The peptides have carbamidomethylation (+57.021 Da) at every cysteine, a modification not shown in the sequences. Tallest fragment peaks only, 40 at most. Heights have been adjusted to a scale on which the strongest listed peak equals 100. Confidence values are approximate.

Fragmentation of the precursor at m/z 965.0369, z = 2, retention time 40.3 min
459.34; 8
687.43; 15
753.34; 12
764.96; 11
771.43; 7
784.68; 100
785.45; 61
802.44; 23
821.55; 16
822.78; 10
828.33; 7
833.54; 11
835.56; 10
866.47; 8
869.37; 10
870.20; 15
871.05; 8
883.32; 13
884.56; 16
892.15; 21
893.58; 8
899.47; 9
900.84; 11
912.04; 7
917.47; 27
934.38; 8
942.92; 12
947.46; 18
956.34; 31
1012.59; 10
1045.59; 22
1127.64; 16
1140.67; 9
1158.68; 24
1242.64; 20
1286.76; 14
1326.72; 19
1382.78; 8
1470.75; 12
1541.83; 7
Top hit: TSVINQKLKDDEVAQLK
Estimated confidence: confident
Modifications: none | Theoretical neutral mass: 1928.0579 Da | Precursor mass error: +0.7 ppm | Intensity explained: 52% | Organism: Homo sapiens | Measured neutral mass: 1928.059 Da | Order not fixed by the main ion series: T1-V3, N5-Q6, E12-V13
Interpreted peaks: 459.34 is y4, 687.43 is y6, 753.34 is b7-H2O, 764.96 is y13++, 771.43 is b7, 802.44 is y7, 821.55 is y14++, 835.56 is b15++, 866.47 is b8-H2O, 884.56 is b8, 892.15 is b16++, 899.47 is y8-H2O, 917.47 is y8, 956.34 is prec-H2O++, 1012.59 is b9, 1045.59 is y9, 1127.64 is b10, 1140.67 is y10-H2O, 1158.68 is y10, 1242.64 is b11, 1286.76 is y11, 1470.75 is b13, 1541.83 is b14

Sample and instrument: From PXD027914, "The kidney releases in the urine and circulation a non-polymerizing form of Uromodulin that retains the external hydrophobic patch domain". The sample analysed here came from Homo sapiens. Sample details: method: Orbitrap Fusion Lumos, chymotrypsin digest, CID. The peptides come from proteins digested with chymotrypsin. Spectra were acquired by CID fragmentation. Expect fragment mass errors of up to 0.5 m/z.